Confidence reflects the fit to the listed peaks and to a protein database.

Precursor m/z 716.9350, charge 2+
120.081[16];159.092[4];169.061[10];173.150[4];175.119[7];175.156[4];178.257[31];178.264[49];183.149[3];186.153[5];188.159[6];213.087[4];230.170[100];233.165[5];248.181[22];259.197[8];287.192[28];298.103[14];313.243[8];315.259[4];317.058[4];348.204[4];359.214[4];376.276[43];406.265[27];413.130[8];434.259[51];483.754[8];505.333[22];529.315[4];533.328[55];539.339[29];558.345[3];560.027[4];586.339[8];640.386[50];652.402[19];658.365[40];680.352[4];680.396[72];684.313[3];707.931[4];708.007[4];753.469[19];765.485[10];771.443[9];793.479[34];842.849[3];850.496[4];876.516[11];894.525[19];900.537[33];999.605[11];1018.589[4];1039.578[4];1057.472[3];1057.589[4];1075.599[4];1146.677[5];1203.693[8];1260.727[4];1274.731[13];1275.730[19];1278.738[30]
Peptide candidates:
1) [TMT6plex]-GFVFITYK[TMT6plex] (confidence 99%)
Modifications: a TMT 6/10/11-plex tag on the N-terminus and a TMT 6/10/11-plex tag on K8
Calculated mass: 1431.8532 Da
Precursor error: +1.6 ppm
Bonds covered: 7 of 7
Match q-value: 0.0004
Neutral mass: 1431.855 Da
Peaks accounted for:
120.081[16] immonium F;159.092[4] ?;169.061[10] ?;173.150[4] ?;175.119[7] ?;175.156[4] ?;178.257[31] ?;178.264[49] ?;183.149[3] ?;186.153[5] ?;188.159[6] ?;213.087[4] ?;230.170[100] intact tag;233.165[5] ?;248.181[22] ?;259.197[8] a1;287.192[28] b1;298.103[14] ?;313.243[8] ?;315.259[4] ?;317.058[4] ?;348.204[4] ?;359.214[4] ?;376.276[43] y1;406.265[27] a2;413.130[8] ?;434.259[51] b2;483.754[8] ?;505.333[22] a3;529.315[4] ?;533.328[55] b3;539.339[29] y2;558.345[3] ?;560.027[4] ?;586.339[8] ?;640.386[50] y3;652.402[19] a4;658.365[40] ?;680.352[4] ?;680.396[72] b4;684.313[3] ?;707.931[4] p-H2O++;708.007[4] ?;753.469[19] y4;765.485[10] a5;771.443[9] ?;793.479[34] b5;842.849[3] ?;850.496[4] ?;876.516[11] b6-H2O;894.525[19] b6;900.537[33] y5;999.605[11] y6;1018.589[4] ?;1039.578[4] b7-H2O;1057.472[3] ?;1057.589[4] b7;1075.599[4] ?;1146.677[5] y7;1203.693[8] ?;1260.727[4] ?;1274.731[13] ?;1275.730[19] ?;1278.738[30] ?

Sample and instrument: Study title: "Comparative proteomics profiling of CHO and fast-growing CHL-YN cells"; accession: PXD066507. Biological source: Cricetulus griseus. Sample details: tmt channels: CHO-K1-IgG cells, CHL-YN-IgG cells, lung tissue (triplicates); fraction: 23. Proteolytic enzyme: trypsin. Measured on Orbitrap Fusion Lumos (HCD).